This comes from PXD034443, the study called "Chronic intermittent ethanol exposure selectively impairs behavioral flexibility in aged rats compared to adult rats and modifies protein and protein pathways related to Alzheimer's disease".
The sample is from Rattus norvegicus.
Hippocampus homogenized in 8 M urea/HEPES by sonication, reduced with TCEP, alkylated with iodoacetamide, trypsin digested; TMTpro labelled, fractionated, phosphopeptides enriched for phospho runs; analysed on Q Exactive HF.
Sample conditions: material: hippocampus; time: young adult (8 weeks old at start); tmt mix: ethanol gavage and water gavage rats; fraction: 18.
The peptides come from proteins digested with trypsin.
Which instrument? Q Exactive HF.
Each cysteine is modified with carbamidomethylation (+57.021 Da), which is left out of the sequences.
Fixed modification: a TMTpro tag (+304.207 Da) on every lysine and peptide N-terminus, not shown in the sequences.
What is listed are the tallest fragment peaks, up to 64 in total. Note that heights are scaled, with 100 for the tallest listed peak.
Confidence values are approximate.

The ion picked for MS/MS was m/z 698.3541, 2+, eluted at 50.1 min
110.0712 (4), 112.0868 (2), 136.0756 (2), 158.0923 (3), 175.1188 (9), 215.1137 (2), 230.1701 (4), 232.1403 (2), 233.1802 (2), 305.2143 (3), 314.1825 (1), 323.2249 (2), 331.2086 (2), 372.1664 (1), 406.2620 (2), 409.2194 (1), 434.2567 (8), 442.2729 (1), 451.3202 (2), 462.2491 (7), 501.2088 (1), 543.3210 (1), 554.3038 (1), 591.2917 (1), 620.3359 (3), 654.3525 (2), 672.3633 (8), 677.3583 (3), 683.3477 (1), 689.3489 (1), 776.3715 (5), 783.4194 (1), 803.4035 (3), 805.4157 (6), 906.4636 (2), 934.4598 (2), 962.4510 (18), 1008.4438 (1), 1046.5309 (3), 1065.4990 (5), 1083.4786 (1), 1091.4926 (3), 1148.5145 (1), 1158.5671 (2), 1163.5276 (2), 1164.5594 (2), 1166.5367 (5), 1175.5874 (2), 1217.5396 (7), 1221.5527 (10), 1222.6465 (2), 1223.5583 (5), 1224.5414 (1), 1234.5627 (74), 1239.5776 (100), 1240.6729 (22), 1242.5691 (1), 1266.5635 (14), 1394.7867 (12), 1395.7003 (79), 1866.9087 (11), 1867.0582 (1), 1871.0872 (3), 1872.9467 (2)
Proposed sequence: EWGQEMVGR - 0.99
PTMs: only the fixed ones; Chemical formula: C54[13C]7H95N15[15N]2O18S; Share of listed intensity explained: 34%; Cleavages seen: 8 of 8; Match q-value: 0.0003; Source protein: Synaptic vesicle 2-related protein (Svop, Q9Z2I7); Residues: 524-532; Measured neutral mass: 1394.694 Da; Residues whose order the peaks leave open: none
What each peak is:
| m/z | ion |
|---|---|
| 112.0868 | Imm-R-NH3 |
| 158.0923 | y1-NH3 |
| 175.1188 | y1 |
| 215.1137 | y2-NH3 |
| 232.1403 | y2 |
| 305.2143 | whole tag |
| 314.1825 | y3-NH3 |
| 331.2086 | y3 |
| 406.2620 | a1 |
| 434.2567 | b1 |
| 462.2491 | y4 |
| 591.2917 | y5 |
| 620.3359 | b2 |
| 677.3583 | b3 |
| 689.3489 | parent-H2O(2+) |
| 776.3715 | y7 |
| 805.4157 | b4 |
| 906.4636 | a5 |
| 934.4598 | b5 |
| 962.4510 | y8 |
| 1065.4990 | b6 |
| 1164.5594 | b7 |
| 1395.7003 | parent |